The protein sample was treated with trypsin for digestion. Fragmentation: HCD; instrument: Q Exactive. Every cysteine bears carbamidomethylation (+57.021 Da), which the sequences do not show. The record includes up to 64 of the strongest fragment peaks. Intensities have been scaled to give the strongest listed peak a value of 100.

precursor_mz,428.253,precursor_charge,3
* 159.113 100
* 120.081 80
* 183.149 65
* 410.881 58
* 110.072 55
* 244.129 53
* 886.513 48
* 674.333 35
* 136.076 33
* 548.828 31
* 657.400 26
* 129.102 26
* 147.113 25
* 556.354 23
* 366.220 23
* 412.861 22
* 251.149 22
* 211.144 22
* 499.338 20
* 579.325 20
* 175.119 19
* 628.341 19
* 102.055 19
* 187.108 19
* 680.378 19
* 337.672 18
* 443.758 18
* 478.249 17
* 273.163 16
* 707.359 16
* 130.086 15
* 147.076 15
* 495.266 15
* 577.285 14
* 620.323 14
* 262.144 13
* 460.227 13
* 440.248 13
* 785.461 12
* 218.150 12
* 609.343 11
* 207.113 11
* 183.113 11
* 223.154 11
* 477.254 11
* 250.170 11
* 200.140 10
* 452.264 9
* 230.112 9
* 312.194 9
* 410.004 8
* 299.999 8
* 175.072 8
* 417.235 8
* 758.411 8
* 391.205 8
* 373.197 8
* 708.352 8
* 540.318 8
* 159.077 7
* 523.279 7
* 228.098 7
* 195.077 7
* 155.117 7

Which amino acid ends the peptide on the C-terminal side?
K (lysine).

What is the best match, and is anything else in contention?
1. SVPITQTGPVRK (near certain)

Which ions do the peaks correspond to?
129.10 y1-H2O, 130.09 y1-NH3, 147.11 y1, 159.11 a2, 187.11 b2, 250.17 y4^2, 312.19 internal PIT, 366.22 y10^3, 440.25 internal PITQ, 443.76 y8^2, 499.34 y4, 540.32 y10-NH3^2, 548.83 y10^2, 556.35 y5, 657.40 y6, 785.46 y7, 886.51 y8